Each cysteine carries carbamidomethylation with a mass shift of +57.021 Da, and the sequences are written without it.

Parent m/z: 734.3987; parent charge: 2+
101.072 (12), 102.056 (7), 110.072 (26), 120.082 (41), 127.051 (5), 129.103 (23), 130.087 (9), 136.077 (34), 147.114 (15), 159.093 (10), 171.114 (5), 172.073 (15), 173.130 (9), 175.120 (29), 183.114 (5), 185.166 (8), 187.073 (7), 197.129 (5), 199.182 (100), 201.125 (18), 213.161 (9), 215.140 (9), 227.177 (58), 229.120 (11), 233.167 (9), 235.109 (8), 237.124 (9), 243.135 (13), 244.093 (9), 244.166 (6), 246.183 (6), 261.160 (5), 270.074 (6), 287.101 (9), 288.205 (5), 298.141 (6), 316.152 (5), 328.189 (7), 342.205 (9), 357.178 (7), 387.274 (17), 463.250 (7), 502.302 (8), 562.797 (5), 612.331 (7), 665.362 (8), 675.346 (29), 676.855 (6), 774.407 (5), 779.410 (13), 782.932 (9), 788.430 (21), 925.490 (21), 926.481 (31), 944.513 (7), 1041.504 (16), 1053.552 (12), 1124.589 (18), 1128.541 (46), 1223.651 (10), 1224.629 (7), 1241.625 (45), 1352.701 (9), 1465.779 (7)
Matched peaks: 175.12 -> y(1) +R, 288.21 -> y(2) +L, 387.27 -> y(3) +V, 502.30 -> y(4) +D, 665.36 -> y(5) +Y, 779.41 -> y(6) +N, 926.48 -> y(7) +F, 1041.50 -> y(8) +D, 1128.54 -> y(9) +S, 1241.63 -> y(10) +L, 227.18 -> b(2) +LI, 199.18 -> a(2), 173.13 -> internal-LS-CO, 183.11 -> internal-LS-H2O, 185.17 -> internal-VL-CO, 201.13 -> internal-LS, 213.16 -> internal-VL, 298.14 -> internal-LSD-H2O, 316.15 -> internal-LSD, 328.19 -> internal-DVL, 120.08 -> immonium F, 136.08 -> immonium Y
Peptide call: LILSDFNYDVLR (99%)
Modifications: none
Chemical formula: C68H106N16O20
Monoisotopic mass: 1466.7769 Da
Mass error: +4.0 ppm
Matched intensity: 54%
Bonds covered: 10 of 11
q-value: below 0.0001
Residues the ladder does not order: none

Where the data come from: Species: Candida albicans. Experimental condition: material: isolated mitochondria; extract: FASP trypsin digest. Enzymatic digestion was performed using trypsin. The spectra come from LTQ Orbitrap Elite, and fragmentation was by HCD.